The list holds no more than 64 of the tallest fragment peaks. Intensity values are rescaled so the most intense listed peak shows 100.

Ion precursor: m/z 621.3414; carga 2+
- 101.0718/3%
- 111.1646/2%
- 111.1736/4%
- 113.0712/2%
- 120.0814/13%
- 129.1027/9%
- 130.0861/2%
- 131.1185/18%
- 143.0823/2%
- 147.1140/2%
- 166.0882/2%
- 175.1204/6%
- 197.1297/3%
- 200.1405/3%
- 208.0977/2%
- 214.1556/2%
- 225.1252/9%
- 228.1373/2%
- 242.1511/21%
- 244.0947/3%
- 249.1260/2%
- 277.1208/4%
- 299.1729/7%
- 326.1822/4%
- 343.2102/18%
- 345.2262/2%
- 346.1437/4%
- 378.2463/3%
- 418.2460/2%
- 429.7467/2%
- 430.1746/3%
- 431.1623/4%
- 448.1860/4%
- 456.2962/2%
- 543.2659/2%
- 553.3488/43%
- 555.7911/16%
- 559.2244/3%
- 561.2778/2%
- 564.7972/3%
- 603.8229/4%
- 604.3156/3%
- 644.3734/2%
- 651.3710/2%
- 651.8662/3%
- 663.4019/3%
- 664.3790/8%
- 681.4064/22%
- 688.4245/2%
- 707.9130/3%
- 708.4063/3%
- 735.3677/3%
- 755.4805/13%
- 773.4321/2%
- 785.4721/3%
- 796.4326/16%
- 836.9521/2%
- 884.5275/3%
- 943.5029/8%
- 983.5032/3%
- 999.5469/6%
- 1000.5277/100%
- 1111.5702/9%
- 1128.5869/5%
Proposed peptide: IQGFDQPLPAR
Assignment confidence: near certain
Mods: none
Formula: C56H88N16O16
Calculated mass: 1240.6564 Da
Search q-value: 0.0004
From protein: Do/DeqQ family serine protease (SAMN02745219_03434, A0A1M6MHR5)
Protein positions: 140-150
Observed mass: 1240.668 Da
Specificity: one end was not made by the enzyme
Order not shown by the fragments: P9-A10
Peak annotations:
- Imm-Q, 101.0718
- Imm-F, 120.0814
- y1, 175.1204
- a2, 214.1556
- b2-NH3, 225.1252
- b2, 242.1511
- int DQ, 244.0947
- b3, 299.1729
- y3-NH3, 326.1822
- y3, 343.2102
- int QGFD, 448.1860
- y4, 456.2962
- y5, 553.3488
- y10-H2O++, 555.7911
- y10++, 564.7972
- y6-NH3, 664.3790
- y6, 681.4064
- y7, 796.4326
- y8, 943.5029
- y9-NH3, 983.5032
- y9, 1000.5277
- y10-NH3, 1111.5702
- y10, 1128.5869

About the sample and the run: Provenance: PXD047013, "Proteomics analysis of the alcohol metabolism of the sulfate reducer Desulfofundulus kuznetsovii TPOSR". Sample organism: Desulfofundulus sp. TPOSR. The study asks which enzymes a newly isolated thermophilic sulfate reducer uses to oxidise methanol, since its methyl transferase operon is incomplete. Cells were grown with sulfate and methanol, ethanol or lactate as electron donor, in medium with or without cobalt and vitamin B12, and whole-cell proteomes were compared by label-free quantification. Conditions of this sample: strain: TPOSR (DSM 110707); genome: GCF_011393055.1; material: cells; treatment: methanol (20 mM) as electron donor; time: mid-exponential phase. Protease: trypsin. The measurements used Orbitrap Exploris 480 as the mass spectrometer and HCD for fragmentation.